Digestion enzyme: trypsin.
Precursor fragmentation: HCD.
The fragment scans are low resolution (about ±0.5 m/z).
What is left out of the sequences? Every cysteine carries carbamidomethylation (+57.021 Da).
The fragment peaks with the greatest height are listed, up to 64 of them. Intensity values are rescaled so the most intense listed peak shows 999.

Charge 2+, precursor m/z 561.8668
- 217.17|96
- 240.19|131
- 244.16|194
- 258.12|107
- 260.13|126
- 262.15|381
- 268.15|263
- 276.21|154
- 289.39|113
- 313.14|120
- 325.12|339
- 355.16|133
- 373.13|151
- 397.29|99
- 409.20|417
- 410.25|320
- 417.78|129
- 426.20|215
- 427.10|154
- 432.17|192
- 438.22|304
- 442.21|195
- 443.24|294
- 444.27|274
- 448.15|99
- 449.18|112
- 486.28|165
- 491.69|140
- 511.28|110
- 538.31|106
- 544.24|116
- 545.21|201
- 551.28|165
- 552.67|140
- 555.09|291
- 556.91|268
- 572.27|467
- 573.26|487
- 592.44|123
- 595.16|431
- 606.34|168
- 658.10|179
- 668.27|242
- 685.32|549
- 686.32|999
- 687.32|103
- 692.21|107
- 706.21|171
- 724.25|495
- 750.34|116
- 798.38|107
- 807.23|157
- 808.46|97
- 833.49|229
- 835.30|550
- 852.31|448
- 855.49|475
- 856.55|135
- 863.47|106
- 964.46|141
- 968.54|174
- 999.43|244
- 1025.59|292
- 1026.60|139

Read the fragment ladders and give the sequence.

Precursor record: m/z 561.8668 | charge 2+ | neutral mass 1121.719 Da.

From the C-terminus, the y series, with water plus one proton (19.018) as its origin:
y2 260.13: +241.11 = a gap consistent with K/Q + L/I
y3 373.13: +113.00 = L/I
y4 444.27: +71.14 = A
y? 572.27: +128.00 = a gap consistent with K/Q, or A + G
y? 685.32: +113.05 = L/I
y? 798.38: +113.06 = L/I
y? 855.49: +57.11 = G
y? 968.54: +113.05 = L/I
y? 1025.59: +57.05 = G
From the end of the y ladder to the whole peptide (MH+): 97.14 = P

b series, reading in from the N-terminus, initial value a proton (1.007):
b? 268.15: +267.14 = a gap that this step does not resolve
b? 325.12: +56.97 = G
b? 438.22: +113.10 = L/I
b? 551.28: +113.06 = L/I
b? 750.34: +199.06 = a gap consistent with A + K/Q
b? 863.47: +113.13 = L/I
From the final b ion to the full peptide (MH+, water subtracted): 241.25 = a gap consistent with K/Q + L/I

So far the sequence reads PGLGLL<128.00>AL<241.11>, with masses in place of the unread parts. L stands for leucine or isoleucine, which have the same mass.

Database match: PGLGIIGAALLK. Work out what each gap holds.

128.00 = GA (calculated 128.059)
241.11 = LK (calculated 241.179)
The peptide's calculated mass is 1121.717 Da.

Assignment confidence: 99%
What each peak is: 685.32 = y(7), 855.49 = y(9), 572.27 = y(6), 325.12 = b(4), 438.22 = b(5), 1025.59 = y(11), 444.27 = y(4), 268.15 = b(3), 426.20 = y(4)-H2O, 968.54 = y(10), 551.28 = b(6), 373.13 = y(3), 552.67 = parent-H2O^2, 1026.60 = y(11) isotope, 856.55 = y(9) isotope, 355.16 = y(3)-H2O, 240.19 = a(3), 260.13 = y(2), 750.34 = b(9), 798.38 = y(8), 863.47 = b(10)